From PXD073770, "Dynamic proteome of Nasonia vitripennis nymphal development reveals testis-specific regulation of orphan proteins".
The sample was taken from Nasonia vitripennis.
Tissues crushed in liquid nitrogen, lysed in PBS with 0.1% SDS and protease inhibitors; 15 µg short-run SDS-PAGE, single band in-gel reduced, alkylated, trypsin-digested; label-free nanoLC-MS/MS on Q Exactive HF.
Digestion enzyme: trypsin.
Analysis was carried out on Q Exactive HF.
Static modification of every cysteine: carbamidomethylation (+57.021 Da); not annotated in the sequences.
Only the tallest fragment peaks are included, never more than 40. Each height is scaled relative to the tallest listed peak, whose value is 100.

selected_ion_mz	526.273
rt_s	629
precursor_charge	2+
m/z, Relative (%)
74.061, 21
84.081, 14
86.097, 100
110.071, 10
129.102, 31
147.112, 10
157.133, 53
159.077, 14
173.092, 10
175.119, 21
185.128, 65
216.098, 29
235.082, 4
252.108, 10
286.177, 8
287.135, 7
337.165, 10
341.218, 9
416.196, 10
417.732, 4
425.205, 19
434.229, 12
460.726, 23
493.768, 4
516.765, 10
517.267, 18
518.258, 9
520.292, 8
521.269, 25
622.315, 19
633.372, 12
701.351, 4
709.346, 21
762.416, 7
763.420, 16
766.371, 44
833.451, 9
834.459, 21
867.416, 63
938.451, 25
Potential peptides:
#1 IATGSTSSTAR (99%)
Modified residues: none | Cleavages seen: 7 of 10 | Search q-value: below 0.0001
Ions assigned: 175.12 is y1+ +R, 521.27 is y5+, 622.32 is y6+ +T, 709.35 is y7+ +S, 766.37 is y8+ +G, 867.42 is y9+ +T, 938.45 is y10+ +A, 185.13 is b2+ +IA, 286.18 is b3+ +T, 425.21 is y9-H2O++, 460.73 is y10-H2O++, 157.13 is a2+, 517.27 is precursor-H2O++, 159.08 is int(TG), 173.09 is int(AT), 74.06 is T immonium, 86.10 is L/I immonium